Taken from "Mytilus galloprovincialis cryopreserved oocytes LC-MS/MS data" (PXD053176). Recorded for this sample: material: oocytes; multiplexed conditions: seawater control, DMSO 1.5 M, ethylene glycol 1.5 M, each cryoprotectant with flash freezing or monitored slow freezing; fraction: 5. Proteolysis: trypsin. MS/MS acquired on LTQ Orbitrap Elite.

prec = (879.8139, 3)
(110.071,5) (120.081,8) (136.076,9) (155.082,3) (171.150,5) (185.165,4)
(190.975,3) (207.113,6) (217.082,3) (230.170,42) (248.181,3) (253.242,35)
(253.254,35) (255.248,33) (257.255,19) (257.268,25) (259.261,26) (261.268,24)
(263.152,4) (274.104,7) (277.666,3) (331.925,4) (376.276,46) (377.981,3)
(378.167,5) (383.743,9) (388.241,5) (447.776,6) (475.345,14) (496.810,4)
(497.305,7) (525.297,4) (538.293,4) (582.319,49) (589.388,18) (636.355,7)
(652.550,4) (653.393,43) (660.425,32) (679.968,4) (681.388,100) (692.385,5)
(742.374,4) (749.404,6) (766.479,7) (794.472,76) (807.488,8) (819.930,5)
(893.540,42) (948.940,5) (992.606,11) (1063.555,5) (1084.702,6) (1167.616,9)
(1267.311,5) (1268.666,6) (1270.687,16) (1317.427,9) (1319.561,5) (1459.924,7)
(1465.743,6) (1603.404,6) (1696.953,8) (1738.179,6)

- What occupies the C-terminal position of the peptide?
  K, that is, lysine.

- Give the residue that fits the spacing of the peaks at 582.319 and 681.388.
  The difference is 99.069, which corresponds to valine (V), residue mass 99.068.

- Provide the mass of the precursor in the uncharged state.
  A neutral mass of 2636.420 Da follows from (m/z − 1.00728) × 3.

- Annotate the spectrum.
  {"Imm-H": 110.071, "Imm-F": 120.081, "Imm-Y": 136.076, "int ES": 217.082, "intact tag": 230.170, "b3²⁺": 263.152, "int SGE": 274.104, "y1": 376.276, "int VYD": 378.167, "b2": 388.241, "y2": 475.345, "b8²⁺": 496.810, "a3": 497.305, "b3": 525.297, "b4": 582.319, "y3": 589.388, "a5": 653.393, "y4": 660.425, "b5": 681.388, "a6": 766.479, "b6": 794.472, "y5": 807.488, "b7": 893.540, "b8": 992.606, "y8-NH3": 1063.555, "y9": 1167.616, "y10": 1268.666, "b10": 1270.687, "y12-NH3": 1465.743}

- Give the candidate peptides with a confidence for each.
  [+229.1629]-GTHGVIVVYDVTSGESFANVK[+229.1629]
Certainty: 0.99
Next best: none

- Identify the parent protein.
  Ras-related protein Rab-35 (MGAL_10B049408, A0A8B6G941), residues 80 to 100.

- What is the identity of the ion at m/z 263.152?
  Ion b3²⁺ is the peak at m/z 263.152: the first 3 residues (GTH), charge 2+.

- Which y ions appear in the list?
  y1, y2, y3, y4, y5, y9 and y10.

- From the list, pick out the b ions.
  b2, b3, b4, b5, b6, b7, b8 and b10.